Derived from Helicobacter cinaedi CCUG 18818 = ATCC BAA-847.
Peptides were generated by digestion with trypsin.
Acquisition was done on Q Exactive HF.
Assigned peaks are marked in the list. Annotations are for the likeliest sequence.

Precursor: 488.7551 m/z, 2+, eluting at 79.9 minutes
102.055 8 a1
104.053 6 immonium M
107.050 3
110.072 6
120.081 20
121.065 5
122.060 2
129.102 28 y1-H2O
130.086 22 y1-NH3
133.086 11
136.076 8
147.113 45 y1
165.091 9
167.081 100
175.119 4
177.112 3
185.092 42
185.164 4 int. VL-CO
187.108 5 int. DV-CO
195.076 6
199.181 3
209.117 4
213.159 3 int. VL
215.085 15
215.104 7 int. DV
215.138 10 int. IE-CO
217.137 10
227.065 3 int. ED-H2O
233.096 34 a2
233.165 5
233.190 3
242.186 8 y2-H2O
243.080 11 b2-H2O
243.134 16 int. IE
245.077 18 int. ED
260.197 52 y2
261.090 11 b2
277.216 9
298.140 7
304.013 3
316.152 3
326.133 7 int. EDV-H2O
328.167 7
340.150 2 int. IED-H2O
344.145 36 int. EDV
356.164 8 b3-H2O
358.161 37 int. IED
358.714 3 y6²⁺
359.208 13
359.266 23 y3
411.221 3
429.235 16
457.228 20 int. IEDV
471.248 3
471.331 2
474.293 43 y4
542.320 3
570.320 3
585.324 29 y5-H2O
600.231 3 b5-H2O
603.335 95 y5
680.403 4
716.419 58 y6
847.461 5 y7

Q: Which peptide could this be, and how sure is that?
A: EMIEDVLK - high

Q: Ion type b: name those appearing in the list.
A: b2.

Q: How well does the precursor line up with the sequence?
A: That is an error of +1.0 ppm, since the calculated m/z is 488.7546.